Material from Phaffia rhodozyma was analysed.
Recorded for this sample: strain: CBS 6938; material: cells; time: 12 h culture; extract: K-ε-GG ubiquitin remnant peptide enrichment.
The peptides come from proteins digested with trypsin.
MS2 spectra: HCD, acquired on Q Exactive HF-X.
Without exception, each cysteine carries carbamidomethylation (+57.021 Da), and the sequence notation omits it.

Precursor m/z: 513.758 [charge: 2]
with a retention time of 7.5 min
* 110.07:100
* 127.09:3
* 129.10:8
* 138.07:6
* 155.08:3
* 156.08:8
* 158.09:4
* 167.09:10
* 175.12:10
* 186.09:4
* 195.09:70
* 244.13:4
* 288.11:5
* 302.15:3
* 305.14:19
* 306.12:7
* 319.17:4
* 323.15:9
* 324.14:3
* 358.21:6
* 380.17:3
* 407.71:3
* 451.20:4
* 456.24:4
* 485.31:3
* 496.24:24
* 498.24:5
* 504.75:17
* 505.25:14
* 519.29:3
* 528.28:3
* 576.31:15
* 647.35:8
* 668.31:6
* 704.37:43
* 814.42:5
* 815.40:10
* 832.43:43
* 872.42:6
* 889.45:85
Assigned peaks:
y1 +R 175.12
y3 +SG 319.17
y5 +SI 519.29
y6 +G 576.31
y7 +A 647.35
y8 +G 704.37
y9 +Q 832.43
y10 +G 889.45
b2 +HG 195.09
b3 +Q 323.15
b4 +G 380.17
b5 +A 451.20
y1-NH3 158.09
y3-NH3 302.15
y9-H2O 814.42
y9-NH3 815.40
y9-H2O 2+ 407.71
y10-NH3 872.42
b3-H2O 305.14
b3-NH3 306.12
a2 167.09
p-H2O 2+ 504.75
p-NH3 2+ 505.25
int GQ 186.09
immonium H 110.07
Proposed sequence: HGQGAGSISGR (almost certain)
Modifications: none
Elemental formula: C40H67N17O15
Monoisotopic mass: 1025.5003 Da
Share of listed intensity explained: 85%
Taxon: Phaffia rhodozyma